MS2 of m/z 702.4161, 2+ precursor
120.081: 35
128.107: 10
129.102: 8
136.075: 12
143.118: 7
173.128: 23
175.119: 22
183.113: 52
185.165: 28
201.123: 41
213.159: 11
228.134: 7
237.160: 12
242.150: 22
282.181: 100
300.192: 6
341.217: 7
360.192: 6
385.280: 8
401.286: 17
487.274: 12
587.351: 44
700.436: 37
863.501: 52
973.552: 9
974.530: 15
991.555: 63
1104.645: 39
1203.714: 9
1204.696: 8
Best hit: VTVIQYIGELLR, confident, 99%
Calculated mass: 1402.8184 Da
Precursor error: -0.5 ppm
Protein's organism: Mus musculus
Observed mass: 1402.818 Da
Peptide ends: one end was not made by the enzyme
Residues the ladder does not order: V1-T2, G8-E9
Assigned peaks: b_3-H2O at 282.181, y_8 at 991.555, b_2-H2O at 183.113, y_7 at 863.501, y_5 at 587.351, b_2 at 201.123, y_9 at 1104.645, y_6 at 700.436, VI-CO internal at 185.165, a_2 at 173.128, y_1 at 175.119, IQ internal at 242.150, y_3 at 401.286, y_8-NH3 at 974.530, y_8-H2O²⁺ at 487.274, imm(Y) at 136.075, VI internal at 213.159, y_8-H2O at 973.552, y_10 at 1203.714, VIQ internal at 341.217, b_3 at 300.192

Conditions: Sample origin: Mus musculus. Sample details: material: kidney mitochondrial membranes; genotype: wild type; health: healthy; time: age 4-5 weeks. Digestion protease: trypsin. Instrument: Q Exactive HF, HCD.